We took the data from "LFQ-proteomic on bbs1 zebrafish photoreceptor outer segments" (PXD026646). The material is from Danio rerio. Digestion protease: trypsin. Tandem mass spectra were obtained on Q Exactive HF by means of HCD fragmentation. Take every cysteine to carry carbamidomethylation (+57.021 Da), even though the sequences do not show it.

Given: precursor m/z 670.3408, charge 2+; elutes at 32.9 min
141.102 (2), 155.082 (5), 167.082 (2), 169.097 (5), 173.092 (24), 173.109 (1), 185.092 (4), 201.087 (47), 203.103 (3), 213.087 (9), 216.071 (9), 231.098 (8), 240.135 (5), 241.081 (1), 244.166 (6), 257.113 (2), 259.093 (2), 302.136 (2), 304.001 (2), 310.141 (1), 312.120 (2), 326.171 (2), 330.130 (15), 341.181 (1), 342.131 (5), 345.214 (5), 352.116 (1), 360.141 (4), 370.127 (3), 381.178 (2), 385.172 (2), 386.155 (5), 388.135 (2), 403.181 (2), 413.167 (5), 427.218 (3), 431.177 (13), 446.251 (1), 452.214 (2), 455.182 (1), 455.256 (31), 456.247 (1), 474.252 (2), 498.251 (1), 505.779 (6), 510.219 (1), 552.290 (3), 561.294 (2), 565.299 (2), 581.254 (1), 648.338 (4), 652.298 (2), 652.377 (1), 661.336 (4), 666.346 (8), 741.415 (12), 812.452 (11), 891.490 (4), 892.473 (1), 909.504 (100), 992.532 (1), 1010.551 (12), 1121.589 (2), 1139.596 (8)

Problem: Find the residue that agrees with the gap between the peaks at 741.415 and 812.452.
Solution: Measured gap 71.037 versus residue mass 71.037: a match to alanine (A).

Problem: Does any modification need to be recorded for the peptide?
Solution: None to report.

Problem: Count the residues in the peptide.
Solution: 13 residues long.

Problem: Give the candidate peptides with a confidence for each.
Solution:
#1 AEETPAAPVETPK (prob. 0.99)

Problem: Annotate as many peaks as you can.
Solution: y2 +PK = 244.166 | y3 +T = 345.214 | y4 +E = 474.252 | y7 +APV = 741.415 | y8 +A = 812.452 | y9 +P = 909.504 | y9++ = 455.256 | y10 +T = 1010.551 | y10++ = 505.779 | y11 +E = 1139.596 | b2 +AE = 201.087 | b3 +E = 330.130 | b4 +T = 431.177 | y4-H2O = 456.247 | y9-H2O = 891.490 | y9-NH3 = 892.473 | y9-H2O++ = 446.251 | y10-H2O = 992.532 | y11-H2O = 1121.589 | y11-H2O++ = 561.294 | b3-H2O = 312.120 | b4-H2O = 413.167 | b5-H2O = 510.219 | b6-H2O = 581.254 | b7-H2O = 652.298 | a2 = 173.092 | a3 = 302.136 | a4 = 403.181 | parent-H2O++ = 661.336 | internal PA-CO = 141.102 | internal PA = 169.097 | internal ET-CO = 203.103 | internal ET-H2O = 213.087 | internal ET = 231.098 | internal PAA = 240.135 | internal EE-H2O = 241.081 | internal EE = 259.093 | internal PVE = 326.171 | internal TPAA = 341.181 | internal EET-H2O = 342.131 | internal EET = 360.141 | internal PVET = 427.218 | internal PAAPVE = 565.299

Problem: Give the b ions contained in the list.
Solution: b2, b3 and b4.

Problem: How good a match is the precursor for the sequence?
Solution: From the calculated m/z, 670.3406, an error of +0.3 ppm follows.

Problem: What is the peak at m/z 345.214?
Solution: m/z 345.214 is labelled y3, which refers to the last 3 residues (TPK), charge 1+.

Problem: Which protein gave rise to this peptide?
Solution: MARCKS-related protein 1-B (marcksl1b, Q6NWH2), residues 152 to 164.